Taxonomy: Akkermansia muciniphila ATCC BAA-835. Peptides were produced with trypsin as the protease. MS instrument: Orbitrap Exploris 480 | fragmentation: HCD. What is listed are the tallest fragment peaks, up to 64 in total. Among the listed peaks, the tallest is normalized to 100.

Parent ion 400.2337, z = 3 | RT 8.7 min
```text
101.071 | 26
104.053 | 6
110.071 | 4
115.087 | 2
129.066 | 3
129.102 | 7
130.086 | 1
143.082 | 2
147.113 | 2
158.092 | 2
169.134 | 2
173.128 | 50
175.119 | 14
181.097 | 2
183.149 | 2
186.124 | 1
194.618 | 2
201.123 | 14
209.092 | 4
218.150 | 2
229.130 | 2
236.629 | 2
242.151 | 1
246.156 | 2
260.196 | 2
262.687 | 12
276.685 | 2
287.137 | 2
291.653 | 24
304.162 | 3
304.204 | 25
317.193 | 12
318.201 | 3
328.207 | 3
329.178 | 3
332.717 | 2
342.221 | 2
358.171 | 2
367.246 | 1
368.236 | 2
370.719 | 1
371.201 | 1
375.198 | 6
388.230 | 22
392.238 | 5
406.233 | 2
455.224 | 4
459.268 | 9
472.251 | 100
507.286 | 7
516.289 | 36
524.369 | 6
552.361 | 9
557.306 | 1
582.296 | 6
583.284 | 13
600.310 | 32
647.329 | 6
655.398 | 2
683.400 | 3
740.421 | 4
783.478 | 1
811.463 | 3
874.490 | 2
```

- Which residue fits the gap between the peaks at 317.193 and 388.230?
  The separation is 71.037, consistent with alanine (A) at residue mass 71.037.

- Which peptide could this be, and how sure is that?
  GKRPLMGAAAAR [confident]

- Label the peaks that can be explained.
  immonium M = 104.053 | y_1-NH3+ = 158.092 | y_1+ = 175.119 | b_2+ = 186.124 | y_4++ = 194.618 | y_2-NH3+ = 229.130 | y_2+ = 246.156 | b_5++ = 276.685 | y_3+ = 317.193 | b_3+ = 342.221 | int RPL = 367.246 | b_7++ = 370.719 | y_4-NH3+ = 371.201 | y_4+ = 388.230 | b_8++ = 406.233 | y_5+ = 459.268 | y_10++ = 507.286 | y_6+ = 516.289 | a_5+ = 524.369 | b_5+ = 552.361 | y_7+ = 647.329 | b_6+ = 683.400 | b_7+ = 740.421 | b_8+ = 811.463

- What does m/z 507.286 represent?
  m/z 507.286 is y_10++: the last 10 residues (RPLMGAAAAR), charge 2+.

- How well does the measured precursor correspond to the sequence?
  The error is +2.4 ppm relative to the theoretical m/z of 400.2328.

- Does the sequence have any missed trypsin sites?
  1, namely after K2.